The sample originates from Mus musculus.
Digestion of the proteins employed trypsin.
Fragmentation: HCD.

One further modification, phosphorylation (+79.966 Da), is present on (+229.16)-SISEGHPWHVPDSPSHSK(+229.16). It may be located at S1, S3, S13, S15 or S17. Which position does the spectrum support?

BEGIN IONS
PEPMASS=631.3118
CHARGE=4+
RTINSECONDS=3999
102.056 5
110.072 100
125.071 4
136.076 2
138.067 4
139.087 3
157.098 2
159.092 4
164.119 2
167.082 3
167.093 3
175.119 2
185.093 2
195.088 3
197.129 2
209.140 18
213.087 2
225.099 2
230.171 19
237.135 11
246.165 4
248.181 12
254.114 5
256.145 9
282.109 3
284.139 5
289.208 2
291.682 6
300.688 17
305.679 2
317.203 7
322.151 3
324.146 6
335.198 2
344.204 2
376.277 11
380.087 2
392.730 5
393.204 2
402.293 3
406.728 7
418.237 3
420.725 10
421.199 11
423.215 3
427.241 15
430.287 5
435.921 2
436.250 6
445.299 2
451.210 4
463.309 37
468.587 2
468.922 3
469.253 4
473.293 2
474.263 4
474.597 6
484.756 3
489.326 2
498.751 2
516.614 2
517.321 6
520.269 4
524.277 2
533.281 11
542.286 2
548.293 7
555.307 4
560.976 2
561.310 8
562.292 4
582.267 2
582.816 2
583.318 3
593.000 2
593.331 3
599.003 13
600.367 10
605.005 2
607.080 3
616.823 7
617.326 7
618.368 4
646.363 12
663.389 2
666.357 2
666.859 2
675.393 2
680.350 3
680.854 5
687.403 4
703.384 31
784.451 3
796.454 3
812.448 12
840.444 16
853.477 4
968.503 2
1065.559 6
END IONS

Site = S13; peptide = (+229.16)-SISEGHPWHVPDS(+79.97)PSHSK(+229.16). S13 accounts for y5++ at 392.730, y4+ at 687.403 and y5+ at 784.451, which S15 cannot do. y3++ at 300.688, y2+ at 463.309 and y3+ at 600.367 can be explained by S13 but not by S17. S13 fits b4+ at 646.363, b5+ at 703.384 and b6+ at 840.444; the alternative, S3, fails to.

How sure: 99%
Annotation:
376.28: y1+
463.31: y2+
600.37: y3+
300.69: y3++
687.40: y4+
344.20: y4++
784.45: y5+
392.73: y5++
582.27: y8++
317.20: b1+
430.29: b2+
517.32: b3+
646.36: b4+
703.38: b5+
840.44: b6+
420.73: b6++
469.25: b7++
562.29: b8++
680.35: b10++
445.30: y2-H2O+
291.68: y3-H2O++
335.20: y4-H2O++
853.48: y6-H3PO4+
427.24: y6-H3PO4++
968.50: y7-H3PO4+
484.76: y7-H3PO4++
1065.56: y8-H3PO4+
533.28: y8-H3PO4++
582.82: y9-H3PO4++
289.21: a1+
402.29: a2+
489.33: a3+
618.37: a4+
675.39: a5+
812.45: a6+
157.10: PS-CO internal
167.08: PS-H2O internal
167.09: GH-CO internal
185.09: PS internal
195.09: GH internal
197.13: VP internal
209.14: HV-CO internal
213.09: PD internal
225.10: SH internal
237.14: HV internal
256.15: PW-CO internal
284.14: PW internal
322.15: PSH internal
324.15: WH internal
380.09: PDS(+79.97) internal
421.20: HPW internal
423.22: WHV internal
520.27: PWHV internal
102.06: immonium E
110.07: immonium H
159.09: immonium W
230.17: whole tag
583.32: y9-H3PO4++ iso1
680.85: b10++ iso1